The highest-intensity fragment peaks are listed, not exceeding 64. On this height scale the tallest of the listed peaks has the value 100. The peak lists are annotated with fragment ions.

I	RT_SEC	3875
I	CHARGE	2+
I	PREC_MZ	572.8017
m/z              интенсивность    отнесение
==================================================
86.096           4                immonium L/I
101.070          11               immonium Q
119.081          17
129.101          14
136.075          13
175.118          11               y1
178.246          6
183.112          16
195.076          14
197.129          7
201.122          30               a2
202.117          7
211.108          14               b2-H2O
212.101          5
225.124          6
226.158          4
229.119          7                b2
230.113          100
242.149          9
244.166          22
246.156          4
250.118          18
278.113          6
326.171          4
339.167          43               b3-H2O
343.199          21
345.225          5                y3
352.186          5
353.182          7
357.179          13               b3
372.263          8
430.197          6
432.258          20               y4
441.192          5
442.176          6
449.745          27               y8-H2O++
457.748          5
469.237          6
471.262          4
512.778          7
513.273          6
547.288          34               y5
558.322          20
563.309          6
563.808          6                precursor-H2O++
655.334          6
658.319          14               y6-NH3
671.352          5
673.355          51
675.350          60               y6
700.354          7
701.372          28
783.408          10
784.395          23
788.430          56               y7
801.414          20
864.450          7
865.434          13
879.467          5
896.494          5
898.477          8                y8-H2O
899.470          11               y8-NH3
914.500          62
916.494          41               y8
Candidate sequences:
1. EVQLQDSGIR: almost certain, 99%
Formula: C47H81N15O18; Monoisotopic mass: 1143.5884 Da; Mass error: +0.4 ppm; Intensity explained: 40%; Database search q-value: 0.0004; Measured neutral mass: 1143.589 Da; Residues the ladder does not order: E1-V2, G8-I9

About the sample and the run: Recorded for this sample: organism: Saccharomyces cerevisiae. Enzyme used for proteolysis: trypsin. Fragmentation was carried out by HCD.